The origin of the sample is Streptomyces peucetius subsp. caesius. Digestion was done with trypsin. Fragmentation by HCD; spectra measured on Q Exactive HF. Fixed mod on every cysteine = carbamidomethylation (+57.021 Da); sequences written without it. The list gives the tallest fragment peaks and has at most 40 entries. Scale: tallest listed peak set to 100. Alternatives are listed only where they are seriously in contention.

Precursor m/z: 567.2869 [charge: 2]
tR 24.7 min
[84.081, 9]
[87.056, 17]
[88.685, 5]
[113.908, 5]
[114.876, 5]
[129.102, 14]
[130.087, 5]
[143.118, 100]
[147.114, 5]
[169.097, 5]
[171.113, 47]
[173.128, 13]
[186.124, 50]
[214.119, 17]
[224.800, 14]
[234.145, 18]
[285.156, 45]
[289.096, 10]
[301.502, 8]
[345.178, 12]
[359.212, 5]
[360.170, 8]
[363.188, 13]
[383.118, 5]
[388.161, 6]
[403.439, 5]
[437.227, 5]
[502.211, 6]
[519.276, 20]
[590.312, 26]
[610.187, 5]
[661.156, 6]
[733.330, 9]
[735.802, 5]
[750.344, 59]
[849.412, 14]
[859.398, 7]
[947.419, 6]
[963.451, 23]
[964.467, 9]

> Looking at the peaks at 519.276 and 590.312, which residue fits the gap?
Between the peaks lies a gap of 71.036, matching alanine (A), for which the residue mass is 71.037.

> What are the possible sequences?
AVNVCAGVESK 0.99

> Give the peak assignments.
a2 at 143.118; y7 at 750.344; internal-VN-CO at 186.124; b2 at 171.113; b3 at 285.156; y6 at 590.312; y9 at 963.451; y5 at 519.276; y2 at 234.145; internal-VN at 214.119; N immonium at 87.056; y8 at 849.412; y1-H2O at 129.102; y3 at 363.188; y3-H2O at 345.178; internal-CAG at 289.096; K-NH3 immonium at 84.081; y1 at 147.114; y1-NH3 at 130.087

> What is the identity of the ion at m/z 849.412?
At m/z 849.412: y8, corresponding to the last 8 residues (VCAGVESK), charge 1+.

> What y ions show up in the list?
y1, y2, y3, y5, y6, y7, y8 and y9.

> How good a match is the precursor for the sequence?
Since the calculated m/z is 567.2846, the error works out to +4.0 ppm.

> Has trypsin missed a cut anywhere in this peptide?
It has none.